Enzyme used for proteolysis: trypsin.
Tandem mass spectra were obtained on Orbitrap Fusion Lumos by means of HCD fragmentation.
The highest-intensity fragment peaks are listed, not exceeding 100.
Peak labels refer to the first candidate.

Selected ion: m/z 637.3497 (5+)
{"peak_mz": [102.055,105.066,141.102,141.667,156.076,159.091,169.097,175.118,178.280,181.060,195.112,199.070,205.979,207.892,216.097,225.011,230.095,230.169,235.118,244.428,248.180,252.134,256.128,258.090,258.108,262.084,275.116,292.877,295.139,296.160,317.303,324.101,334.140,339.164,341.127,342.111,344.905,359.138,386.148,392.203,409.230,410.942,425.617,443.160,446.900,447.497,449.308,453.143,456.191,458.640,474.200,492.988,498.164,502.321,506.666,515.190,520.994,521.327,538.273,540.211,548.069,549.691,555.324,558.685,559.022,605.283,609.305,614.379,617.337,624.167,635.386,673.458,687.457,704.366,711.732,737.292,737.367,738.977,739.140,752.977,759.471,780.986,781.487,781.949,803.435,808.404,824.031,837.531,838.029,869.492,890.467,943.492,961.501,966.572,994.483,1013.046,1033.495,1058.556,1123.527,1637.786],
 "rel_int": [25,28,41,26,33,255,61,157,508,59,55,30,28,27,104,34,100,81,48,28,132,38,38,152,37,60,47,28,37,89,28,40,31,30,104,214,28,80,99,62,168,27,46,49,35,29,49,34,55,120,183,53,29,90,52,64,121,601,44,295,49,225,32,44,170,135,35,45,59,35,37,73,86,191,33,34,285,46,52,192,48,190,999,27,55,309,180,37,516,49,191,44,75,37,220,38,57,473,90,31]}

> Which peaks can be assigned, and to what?
y1 = 175.118 | y3 = 409.230 | y4 = 538.273 | y6 = 737.367 | y7 = 808.404 | y8 = 994.483 | y9 = 1123.527 | b6 3+ = 425.617 | b7 2+ = 687.457 | b7 3+ = 458.640 | b8 2+ = 752.977 | b8 3+ = 502.321 | b9 2+ = 781.487 | b9 3+ = 521.327 | b10 2+ = 838.029 | b10 3+ = 559.022 | b12 2+ = 966.572 | y3-NH3 = 392.203 | PC(cam)-CO internal = 230.095 | PH internal = 235.118 | PC(cam) internal = 258.090 | QE internal = 258.108 | PC(cam)Q internal = 386.148 | PC(cam)QE internal = 515.190 | imm E = 102.055 | imm W = 159.091 | whole tag = 230.169

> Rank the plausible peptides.
(tmt)-GK(tmt)K(tmt)ATTVMGIPC(cam)QEWAAQEPHR
Reliability: 99%

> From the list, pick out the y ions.
y1, y3, y4, y6, y7, y8 and y9.

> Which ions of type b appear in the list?
b6, b7, b8, b9, b10 and b12.

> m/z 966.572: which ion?
The ion b12 2+ accounts for m/z 966.572: the first 12 residues (GKKATTVMGIPC), charge 2+.